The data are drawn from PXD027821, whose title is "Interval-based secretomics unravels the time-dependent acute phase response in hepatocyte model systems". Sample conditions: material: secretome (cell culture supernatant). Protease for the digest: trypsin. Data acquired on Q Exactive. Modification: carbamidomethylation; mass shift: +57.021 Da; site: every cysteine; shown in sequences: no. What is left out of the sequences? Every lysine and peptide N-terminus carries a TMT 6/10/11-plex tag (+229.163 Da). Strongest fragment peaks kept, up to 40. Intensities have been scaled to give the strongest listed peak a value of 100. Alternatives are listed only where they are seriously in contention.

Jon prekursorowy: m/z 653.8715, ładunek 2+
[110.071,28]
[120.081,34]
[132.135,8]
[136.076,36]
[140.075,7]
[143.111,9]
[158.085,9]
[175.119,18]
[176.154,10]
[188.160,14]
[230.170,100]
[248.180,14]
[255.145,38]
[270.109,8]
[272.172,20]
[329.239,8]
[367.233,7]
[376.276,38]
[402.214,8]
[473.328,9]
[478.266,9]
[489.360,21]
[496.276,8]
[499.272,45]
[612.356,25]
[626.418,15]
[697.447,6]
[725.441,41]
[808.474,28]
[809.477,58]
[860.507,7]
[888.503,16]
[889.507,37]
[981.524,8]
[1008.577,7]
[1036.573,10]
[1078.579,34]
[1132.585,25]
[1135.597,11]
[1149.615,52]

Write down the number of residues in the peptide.
9 residues in total.

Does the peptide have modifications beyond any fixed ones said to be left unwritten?
None.

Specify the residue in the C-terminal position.
Arginine, written R.

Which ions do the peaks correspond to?
y1: 175.119
y2: 272.172
y6: 808.474
b3: 499.272
b4: 612.356
b5: 725.441
b6: 888.503
y2-NH3: 255.145
y3-NH3: 402.214
a5: 697.447
a6: 860.507
Imm-F: 120.081
Imm-Y: 136.076
whole tag: 230.170

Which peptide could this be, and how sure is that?
PGDLLYFPR (confidence 99%)